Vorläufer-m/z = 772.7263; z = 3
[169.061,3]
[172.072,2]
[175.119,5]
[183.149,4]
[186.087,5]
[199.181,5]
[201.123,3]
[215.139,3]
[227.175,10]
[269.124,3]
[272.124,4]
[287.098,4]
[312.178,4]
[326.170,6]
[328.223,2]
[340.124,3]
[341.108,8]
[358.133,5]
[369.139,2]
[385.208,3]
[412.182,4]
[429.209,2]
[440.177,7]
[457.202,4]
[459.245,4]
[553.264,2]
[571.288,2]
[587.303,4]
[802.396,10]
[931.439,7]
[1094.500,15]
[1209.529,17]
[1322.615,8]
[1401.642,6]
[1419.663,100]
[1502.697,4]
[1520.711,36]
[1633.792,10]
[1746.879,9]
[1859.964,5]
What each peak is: y1 +R at 175.119, y2 +H at 312.178, y3 +F at 459.245, y4 +Q at 587.303, y6 +SQ at 802.396, y7 +E at 931.439, y8 +Y at 1094.500, y9 +D at 1209.529, y10 +L at 1322.615, y11 +P at 1419.663, y12 +T at 1520.711, y13 +L at 1633.792, y14 +L at 1746.879, y15 +I at 1859.964, b2 +AN at 186.087, b4 +GD at 358.133, b5 +V at 457.202, y11-H2O at 1401.642, y12-H2O at 1502.697, b2-NH3 at 169.061, b4-H2O at 340.124, b4-NH3 at 341.108, b5-NH3 at 440.177, b6-NH3 at 553.264, a5 at 429.209, int(NG) at 172.072, int(IL-CO) at 199.181, int(LT) at 215.139, int(IL) at 227.175, int(GDV) at 272.124, int(NGD) at 287.098, int(PLD) at 326.170, int(LLT) at 328.223, int(GDVI) at 385.208
Proposed peptide: ANGDVILLTPLDYESQQFHR, probability 0.99
Backbone bonds with an ion: 16 of 19
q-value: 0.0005
Order not shown by the fragments: A1-N2, G3-D4, S15-Q16

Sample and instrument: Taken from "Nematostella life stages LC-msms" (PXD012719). The sample comes from Nematostella vectensis. The sample was digested using trypsin. MS/MS acquired on Q Exactive. The peak lists were processed by MaxQuant, which moves fragments of known charge to their 1+ m/z.